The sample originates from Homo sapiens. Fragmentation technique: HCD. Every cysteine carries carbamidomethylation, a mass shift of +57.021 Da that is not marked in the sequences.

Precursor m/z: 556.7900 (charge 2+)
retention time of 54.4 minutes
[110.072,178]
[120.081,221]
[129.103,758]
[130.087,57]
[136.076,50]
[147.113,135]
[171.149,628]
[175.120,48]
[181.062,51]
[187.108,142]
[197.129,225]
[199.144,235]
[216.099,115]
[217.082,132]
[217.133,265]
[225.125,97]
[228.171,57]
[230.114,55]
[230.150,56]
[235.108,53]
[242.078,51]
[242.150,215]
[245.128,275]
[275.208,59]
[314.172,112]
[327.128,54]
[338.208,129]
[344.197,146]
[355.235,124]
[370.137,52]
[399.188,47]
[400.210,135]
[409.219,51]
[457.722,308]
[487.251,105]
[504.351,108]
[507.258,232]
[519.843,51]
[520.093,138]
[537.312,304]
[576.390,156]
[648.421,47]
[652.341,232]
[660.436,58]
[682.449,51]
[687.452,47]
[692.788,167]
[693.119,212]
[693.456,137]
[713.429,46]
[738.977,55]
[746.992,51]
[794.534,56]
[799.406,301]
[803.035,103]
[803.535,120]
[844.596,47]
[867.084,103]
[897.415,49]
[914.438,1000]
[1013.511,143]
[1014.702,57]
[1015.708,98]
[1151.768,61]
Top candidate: VVDFDKFSR, very strong, 99%
Modified residues: none
Elemental formula: C51H77N13O15
Precursor error: -0.7 ppm
Bonds covered: 7 of 8
Protein match: Synaptotagmin-17 (SYT17, Q9BSW7)
Precursor neutral mass: 1111.565 Da
Peak identities:
175.120	y1 +R
409.219	y3 +FS
537.312	y4 +K
652.341	y5 +D
799.406	y6 +F
400.210	y6++
914.438	y7 +D
457.722	y7++
1013.511	y8 +V
507.258	y8++
199.144	b2 +VV
314.172	b3 +D
245.128	y2-NH3
897.415	y7-NH3
171.149	a2
235.108	internal-FS
120.081	imm. F